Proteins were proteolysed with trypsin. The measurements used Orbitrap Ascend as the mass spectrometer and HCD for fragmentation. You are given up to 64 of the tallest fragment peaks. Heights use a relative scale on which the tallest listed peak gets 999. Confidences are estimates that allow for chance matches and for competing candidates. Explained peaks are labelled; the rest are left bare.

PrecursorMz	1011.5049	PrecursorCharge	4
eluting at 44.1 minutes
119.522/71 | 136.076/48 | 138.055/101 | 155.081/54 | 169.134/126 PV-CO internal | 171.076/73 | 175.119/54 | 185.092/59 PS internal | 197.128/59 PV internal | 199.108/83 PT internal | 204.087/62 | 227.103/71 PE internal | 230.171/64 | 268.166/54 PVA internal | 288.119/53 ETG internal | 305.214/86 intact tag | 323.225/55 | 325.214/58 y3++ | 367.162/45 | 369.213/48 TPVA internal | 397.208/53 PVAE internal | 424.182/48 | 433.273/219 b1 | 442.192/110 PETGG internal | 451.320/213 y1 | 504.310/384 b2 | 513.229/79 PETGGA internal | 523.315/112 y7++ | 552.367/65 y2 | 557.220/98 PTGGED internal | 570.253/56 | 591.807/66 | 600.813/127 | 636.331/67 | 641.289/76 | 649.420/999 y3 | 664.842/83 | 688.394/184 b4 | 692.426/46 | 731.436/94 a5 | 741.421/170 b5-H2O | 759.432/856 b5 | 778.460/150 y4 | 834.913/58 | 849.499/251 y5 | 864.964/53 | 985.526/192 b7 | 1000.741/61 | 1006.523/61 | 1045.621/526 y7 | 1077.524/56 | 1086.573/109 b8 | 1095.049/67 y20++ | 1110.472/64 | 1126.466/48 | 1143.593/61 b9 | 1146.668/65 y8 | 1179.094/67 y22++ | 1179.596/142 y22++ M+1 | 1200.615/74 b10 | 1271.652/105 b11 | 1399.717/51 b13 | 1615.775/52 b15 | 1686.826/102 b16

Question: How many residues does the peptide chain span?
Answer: 38 residues long.

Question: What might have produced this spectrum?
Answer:
  (+304.21)-QAPSAPETGGAGASEAPAPTGGEDGAGAETTPVAEPTK(+304.21) (99%)

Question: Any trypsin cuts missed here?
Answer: No, none.

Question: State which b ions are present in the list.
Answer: b1, b2, b4, b5, b7, b8, b9, b10, b11, b13, b15 and b16.

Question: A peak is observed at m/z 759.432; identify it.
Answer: What appears at m/z 759.432 is b5, namely the first 5 residues (QAPSA), charge 1+.

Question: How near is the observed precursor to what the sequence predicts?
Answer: The calculated m/z is 1011.5048, so the error is +0.1 ppm.